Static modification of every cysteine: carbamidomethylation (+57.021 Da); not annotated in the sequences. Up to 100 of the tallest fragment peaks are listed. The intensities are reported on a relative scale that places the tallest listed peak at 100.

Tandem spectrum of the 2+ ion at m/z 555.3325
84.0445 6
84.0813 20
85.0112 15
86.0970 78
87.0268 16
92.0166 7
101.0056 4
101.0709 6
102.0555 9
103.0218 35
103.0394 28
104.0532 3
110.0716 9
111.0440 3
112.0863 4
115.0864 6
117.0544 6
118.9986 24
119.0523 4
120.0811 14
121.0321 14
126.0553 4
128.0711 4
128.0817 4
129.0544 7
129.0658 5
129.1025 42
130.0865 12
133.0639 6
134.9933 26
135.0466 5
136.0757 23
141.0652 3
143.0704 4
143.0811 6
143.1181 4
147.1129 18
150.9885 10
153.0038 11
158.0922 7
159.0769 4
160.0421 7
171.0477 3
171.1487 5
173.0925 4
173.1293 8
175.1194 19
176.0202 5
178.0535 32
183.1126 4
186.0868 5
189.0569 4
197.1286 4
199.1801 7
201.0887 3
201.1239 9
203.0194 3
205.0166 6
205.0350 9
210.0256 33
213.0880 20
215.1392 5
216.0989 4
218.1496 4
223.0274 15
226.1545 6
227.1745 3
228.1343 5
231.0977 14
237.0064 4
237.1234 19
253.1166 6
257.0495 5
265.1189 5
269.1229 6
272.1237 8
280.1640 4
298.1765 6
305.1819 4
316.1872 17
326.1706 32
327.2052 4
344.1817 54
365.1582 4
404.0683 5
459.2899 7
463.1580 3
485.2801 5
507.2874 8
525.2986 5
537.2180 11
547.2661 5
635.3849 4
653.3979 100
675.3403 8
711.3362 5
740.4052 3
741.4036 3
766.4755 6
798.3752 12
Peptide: (ac)-STLIPPPSKK [0.98]
Mods: acetylation on the N-terminus | Elemental formula: C51H88N12O15 | Explained intensity: 39% | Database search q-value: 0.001 | Protein's organism: Saccharomyces cerevisiae
Peak annotations: {"imm. K-NH3": 84.0813, "imm. L/I": 86.0970, "a1": 102.0555, "y1-H2O": 129.1025, "y1-NH3": 130.0865, "y1": 147.1129, "b2-H2O": 213.0880, "b2": 231.0977, "a3": 316.1872, "b3-H2O": 326.1706, "y6++": 327.2052, "b3": 344.1817, "y4": 459.2899, "y6-H2O": 635.3849, "y6": 653.3979, "y7": 766.4755}

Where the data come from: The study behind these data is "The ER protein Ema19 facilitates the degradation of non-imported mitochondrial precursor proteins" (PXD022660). The study covers Chlamydomonas reinhardtii and Saccharomyces cerevisiae. Yeast grown in full glucose medium, glass-bead lysis, GFP-Trap pull-down, on-bead trypsin digest, C18 stage tips; 30 cm C18 column, 90 min gradient, Q Exactive HF, data-dependent top15 HCD. Recorded for this sample: material: cell lysate; medium: full medium with 2% glucose; extract: GFP-Trap co-immunoprecipitation, on-bead tryptic digest. The proteins underwent trypsin digestion. Mass spectrometer: Q Exactive HF. The peak lists were processed by MaxQuant, which moves fragments of known charge to their 1+ m/z.